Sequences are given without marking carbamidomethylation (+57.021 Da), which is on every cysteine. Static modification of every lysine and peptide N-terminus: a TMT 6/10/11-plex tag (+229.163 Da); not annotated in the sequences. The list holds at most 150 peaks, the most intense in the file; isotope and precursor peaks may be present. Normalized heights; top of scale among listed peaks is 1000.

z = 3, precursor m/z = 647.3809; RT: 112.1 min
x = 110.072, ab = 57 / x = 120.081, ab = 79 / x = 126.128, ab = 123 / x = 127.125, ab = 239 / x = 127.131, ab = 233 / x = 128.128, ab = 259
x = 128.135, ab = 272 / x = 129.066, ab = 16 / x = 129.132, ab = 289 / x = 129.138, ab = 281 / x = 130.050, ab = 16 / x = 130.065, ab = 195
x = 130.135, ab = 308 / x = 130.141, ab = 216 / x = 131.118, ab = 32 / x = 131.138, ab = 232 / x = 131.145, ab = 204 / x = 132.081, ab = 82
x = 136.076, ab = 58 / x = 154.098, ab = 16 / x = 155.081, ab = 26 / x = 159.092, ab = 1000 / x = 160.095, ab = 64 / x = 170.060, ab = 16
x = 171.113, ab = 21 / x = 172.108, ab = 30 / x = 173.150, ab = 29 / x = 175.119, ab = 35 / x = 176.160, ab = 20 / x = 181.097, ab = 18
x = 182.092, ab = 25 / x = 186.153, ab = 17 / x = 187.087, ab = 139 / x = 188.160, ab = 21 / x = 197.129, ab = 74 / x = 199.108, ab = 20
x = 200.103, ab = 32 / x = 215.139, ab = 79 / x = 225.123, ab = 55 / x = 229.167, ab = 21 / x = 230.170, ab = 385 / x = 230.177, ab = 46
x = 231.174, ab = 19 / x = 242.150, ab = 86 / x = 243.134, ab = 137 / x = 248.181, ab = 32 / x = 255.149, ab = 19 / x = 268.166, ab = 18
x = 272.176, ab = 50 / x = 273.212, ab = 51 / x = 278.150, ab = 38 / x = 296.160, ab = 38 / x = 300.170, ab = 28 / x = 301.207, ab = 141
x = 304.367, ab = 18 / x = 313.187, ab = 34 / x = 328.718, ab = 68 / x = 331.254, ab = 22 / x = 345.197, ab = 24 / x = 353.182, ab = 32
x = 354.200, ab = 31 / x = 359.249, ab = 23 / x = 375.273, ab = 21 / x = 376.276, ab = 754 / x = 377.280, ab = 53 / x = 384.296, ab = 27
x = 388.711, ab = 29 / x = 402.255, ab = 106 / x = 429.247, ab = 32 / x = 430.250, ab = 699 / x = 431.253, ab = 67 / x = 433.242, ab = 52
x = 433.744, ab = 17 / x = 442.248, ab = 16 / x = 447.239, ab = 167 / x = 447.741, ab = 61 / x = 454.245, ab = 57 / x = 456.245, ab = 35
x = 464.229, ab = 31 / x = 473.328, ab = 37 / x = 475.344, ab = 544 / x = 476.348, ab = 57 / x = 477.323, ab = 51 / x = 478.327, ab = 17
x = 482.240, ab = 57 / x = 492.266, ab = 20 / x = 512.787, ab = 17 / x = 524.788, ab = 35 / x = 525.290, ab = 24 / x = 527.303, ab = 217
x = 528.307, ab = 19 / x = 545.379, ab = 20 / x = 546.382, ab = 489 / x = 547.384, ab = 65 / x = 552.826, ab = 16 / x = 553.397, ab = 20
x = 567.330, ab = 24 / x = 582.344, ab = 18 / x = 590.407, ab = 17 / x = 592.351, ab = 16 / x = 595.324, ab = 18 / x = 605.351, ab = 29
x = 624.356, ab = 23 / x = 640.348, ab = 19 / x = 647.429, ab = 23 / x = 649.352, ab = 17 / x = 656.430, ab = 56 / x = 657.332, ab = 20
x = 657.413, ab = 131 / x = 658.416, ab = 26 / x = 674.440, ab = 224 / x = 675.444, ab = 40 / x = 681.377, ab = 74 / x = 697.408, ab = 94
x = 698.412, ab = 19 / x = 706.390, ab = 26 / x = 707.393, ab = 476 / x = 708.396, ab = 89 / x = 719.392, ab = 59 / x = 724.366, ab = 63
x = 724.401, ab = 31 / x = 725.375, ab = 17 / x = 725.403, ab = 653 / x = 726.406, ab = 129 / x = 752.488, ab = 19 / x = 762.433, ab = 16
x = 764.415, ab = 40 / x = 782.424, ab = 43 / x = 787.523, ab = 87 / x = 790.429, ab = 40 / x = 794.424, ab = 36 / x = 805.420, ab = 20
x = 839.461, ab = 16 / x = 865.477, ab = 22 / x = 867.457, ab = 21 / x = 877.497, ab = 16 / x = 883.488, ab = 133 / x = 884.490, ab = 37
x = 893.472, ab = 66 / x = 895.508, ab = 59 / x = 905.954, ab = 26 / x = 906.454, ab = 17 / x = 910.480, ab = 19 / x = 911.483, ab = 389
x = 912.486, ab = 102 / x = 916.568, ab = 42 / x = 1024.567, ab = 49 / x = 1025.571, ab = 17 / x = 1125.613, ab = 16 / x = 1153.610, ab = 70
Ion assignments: 159.092 [immonium W], 376.276 [y1], 430.250 [b2], 725.403 [b5], 475.344 [y2], 546.382 [y3], 707.393 [b5-H2O], 911.483 [b6], 230.170 [tag ion], 130.135 [reporter ion], 129.132 [reporter ion], 129.138 [reporter ion], 128.135 [reporter ion], 128.128 [reporter ion], 127.125 [reporter ion], 127.131 [reporter ion], 131.138 [reporter ion], 674.440 [y4], 527.303 [b3], 130.141 [reporter ion], 131.145 [reporter ion], 301.207 [b1], 243.134 [int(LE)], 883.488 [a6], 657.413 [y4-NH3], 726.406 [b5 iso1], 126.128 [reporter ion], 402.255 [a2], 912.486 [b6 iso1], 697.408 [a5], 708.396 [b5-H2O iso1], 787.523 [y5], 242.150 [int(LQ)], 215.139 [int(LE-CO)], 1153.610 [b8], 431.253 [b2 iso1], 893.472 [b6-H2O], 547.384 [y3 iso1], 160.095 [immonium W iso1], 724.366 [int(PPTWLE)], 476.348 [y2 iso1], 482.240 [int(PPTW)], 656.430 [y4-H2O], 225.123 [int(LE-H2O)], 377.280 [y1 iso1], 273.212 [a1], 272.176 [int(WL-CO)], 1024.567 [b7], 916.568 [y6], 675.444 [y4 iso1], 296.160 [int(PPT)], 278.150 [int(PPT-H2O)], 884.490 [a6 iso1], 313.187 [int(LQA)], 200.103 [int(QA)], 172.108 [int(QA-CO)], 300.170 [int(WL)], 658.416 [y4-NH3 iso1], 359.249 [y1-NH3], 624.356 [b4], 171.113 [int(AV)], 199.108 [int(PT)], 698.412 [a5 iso1], 231.174 [tag ion iso1], 528.307 [b3 iso1], 595.324 [int(PPTWL)], 181.097 [int(PT-H2O)], 1025.571 [b7 iso1], 725.375 [int(PPTWLE) iso1], 1125.613 [a8]
Top candidate: AEPPTWLELQAVK
Chance of being right: 99%
Mods: only the fixed ones; Chemical formula: C85[13C]8H148N18[15N]2O24; Organism: Homo sapiens; Neutral mass: 1939.121 Da; Stretches of unproven order: none

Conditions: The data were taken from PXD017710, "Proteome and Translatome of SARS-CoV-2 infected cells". Sample origin: Homo sapiens. Sample conditions: run type: fraction series; material: cells; fraction: 5. Proteins were subjected to digestion with trypsin. Tandem mass spectra were obtained on Q Exactive HF by means of HCD fragmentation.